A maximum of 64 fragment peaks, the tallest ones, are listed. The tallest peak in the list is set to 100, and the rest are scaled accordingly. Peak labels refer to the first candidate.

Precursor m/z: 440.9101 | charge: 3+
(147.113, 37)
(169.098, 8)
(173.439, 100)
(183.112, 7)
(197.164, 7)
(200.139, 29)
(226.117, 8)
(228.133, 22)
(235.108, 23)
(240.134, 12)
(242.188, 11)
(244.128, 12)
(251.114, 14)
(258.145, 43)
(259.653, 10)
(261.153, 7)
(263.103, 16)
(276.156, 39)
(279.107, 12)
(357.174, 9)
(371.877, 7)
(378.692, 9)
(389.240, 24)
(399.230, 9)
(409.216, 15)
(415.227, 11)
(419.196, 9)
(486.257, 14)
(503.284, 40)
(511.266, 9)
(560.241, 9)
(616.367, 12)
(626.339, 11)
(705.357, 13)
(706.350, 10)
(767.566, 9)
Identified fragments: y1 +K 147.113, y2 +E 276.156, y3 +L 389.240, y4 +N 503.284, y5 +I 616.367, b2 +IK 242.188, b6 705.357, y2-H2O 258.145, y4-NH3 486.257, b4-NH3++ 244.128, internal NI-CO 200.139, internal NI 228.133, internal FS 235.108, internal DF 263.103
Potential peptides:
1. IKDFSNINLEK [0.99]
Mods: none
Chemical formula: C59H97N15O19
Theoretical neutral mass: 1319.7085 Da
Intensity explained: 53%
Protein match: Iron-dependent hydrogenase (CD630_08930, Q18A87)
Position in protein: 486-496
Observed mass: 1319.708 Da
Residues the ladder does not order: I1-K2, D3-N6

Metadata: The analysed material came from Clostridioides difficile 630. Bait RNAs coupled to adaptor-biotin streptavidin Dynabeads M-270; lysate applied, washed, eluted with LDS sample buffer; LC-MS/MS on Orbitrap Fusion. Conditions of this sample: strain: 630; material: cell lysate; extract: RNA-bait pull-down eluate (streptavidin beads). Digestion of the proteins employed trypsin. Instrument = Orbitrap Fusion; fragmentation = HCD.